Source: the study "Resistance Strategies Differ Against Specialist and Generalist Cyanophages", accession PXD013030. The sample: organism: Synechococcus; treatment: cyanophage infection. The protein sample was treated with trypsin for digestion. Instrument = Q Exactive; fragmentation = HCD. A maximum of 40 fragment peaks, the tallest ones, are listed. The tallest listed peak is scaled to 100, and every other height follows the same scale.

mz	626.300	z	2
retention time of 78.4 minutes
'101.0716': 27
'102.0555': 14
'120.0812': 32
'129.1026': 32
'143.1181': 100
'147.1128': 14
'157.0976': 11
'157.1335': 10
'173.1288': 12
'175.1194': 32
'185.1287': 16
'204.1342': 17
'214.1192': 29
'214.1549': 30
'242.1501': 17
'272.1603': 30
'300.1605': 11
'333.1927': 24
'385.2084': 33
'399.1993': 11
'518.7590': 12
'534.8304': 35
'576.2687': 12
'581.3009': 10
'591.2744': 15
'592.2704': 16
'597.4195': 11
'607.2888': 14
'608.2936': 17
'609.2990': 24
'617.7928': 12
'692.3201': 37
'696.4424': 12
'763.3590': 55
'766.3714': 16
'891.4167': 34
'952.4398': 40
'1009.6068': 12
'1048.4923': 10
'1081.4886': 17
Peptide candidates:
1. (+57.02)-LEGEANDYVGK (0.80)
Measured neutral mass: 1250.585 Da
Fragment ions:
147.1128,y_1
204.1342,y_2
581.3009,y_5
766.3714,y_7
952.4398,y_9
1081.4886,y_10
300.1605,b_2
129.1026,y_1-H2O
143.1181,a_1
272.1603,a_2
617.7928,parent-NH3^2+
102.0555,imm. E